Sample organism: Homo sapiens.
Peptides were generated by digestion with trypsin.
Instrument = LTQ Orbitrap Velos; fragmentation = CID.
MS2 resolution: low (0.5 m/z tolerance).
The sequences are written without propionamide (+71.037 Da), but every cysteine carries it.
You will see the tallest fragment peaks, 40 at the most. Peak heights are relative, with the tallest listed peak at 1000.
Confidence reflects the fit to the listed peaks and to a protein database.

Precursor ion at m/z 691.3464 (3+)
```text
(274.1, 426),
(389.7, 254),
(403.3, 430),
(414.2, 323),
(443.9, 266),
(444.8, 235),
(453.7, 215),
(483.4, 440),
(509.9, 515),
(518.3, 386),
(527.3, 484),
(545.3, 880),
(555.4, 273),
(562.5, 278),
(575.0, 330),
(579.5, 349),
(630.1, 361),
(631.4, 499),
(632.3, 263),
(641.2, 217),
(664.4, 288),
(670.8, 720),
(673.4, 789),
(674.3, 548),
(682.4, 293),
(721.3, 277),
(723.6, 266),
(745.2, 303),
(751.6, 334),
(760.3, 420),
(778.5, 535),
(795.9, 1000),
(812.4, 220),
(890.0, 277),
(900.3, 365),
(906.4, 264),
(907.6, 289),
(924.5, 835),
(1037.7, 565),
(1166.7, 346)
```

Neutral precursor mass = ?
(m/z − 1.00728) × 3 = 2071.017 Da.

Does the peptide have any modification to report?
Yes, it bears cyclisation to pyroglutamate on the N-terminus and oxidation on M12.

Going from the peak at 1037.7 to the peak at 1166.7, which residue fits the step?
Difference 129.0, in line with glutamate (E) (residue mass 129.0).

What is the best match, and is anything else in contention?
[Gln->pyro-Glu]-QLEEAKELLEQM[Oxidation]DLEVR, 99%

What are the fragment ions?
ion	m/z
y2	274.1
y6(2+)	389.7
y3	403.3
y7(2+) or b8-H2O(2+)	453.7
b4	483.4
y8(2+)	518.3
y9(2+)	575.0
y5	631.4
y5+i	632.3
b6-H2O	664.4
b6	682.4
b12(2+)	721.3
y12(2+)	760.3
y6	778.5
y13(2+)	795.9
b15(2+)	900.3
y7	906.4
b8 or y15(2+)	924.5
b9	1037.7
b10	1166.7

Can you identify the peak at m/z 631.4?
The ion observed at m/z 631.4 is y5. It represents the last 5 residues (DLEVR), charge 1+.

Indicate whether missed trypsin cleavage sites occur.
After K6; 1 in total.

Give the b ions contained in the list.
b4, b6, b9, b10, b12 and b15.